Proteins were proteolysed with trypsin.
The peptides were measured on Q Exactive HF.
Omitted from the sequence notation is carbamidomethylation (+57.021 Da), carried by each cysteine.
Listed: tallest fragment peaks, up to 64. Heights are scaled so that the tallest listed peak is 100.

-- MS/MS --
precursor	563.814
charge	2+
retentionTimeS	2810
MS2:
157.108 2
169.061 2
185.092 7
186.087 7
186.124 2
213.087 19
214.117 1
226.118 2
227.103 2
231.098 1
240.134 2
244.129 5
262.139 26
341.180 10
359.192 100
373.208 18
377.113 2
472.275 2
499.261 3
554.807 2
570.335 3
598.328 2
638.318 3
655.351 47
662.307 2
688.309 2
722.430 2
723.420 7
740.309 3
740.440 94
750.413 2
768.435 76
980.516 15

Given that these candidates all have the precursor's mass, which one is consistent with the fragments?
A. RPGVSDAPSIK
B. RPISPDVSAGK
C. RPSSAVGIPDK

Option: C; peptide: RPSSAVGIPDK. Matched fragment ions of the b and y series: 2 for A, 1 for B and 8 for C.

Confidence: 99%
Explained peaks:
262.14,y2
359.19,y3
472.28,y4
499.26,b5
598.33,b6
655.35,b7
768.44,b8
980.52,b10
244.13,y2-H2O
341.18,y3-H2O
638.32,b7-NH3
570.34,a6
740.44,a8
554.81,precursor-H2O++
185.09,internal PS
213.09,internal PD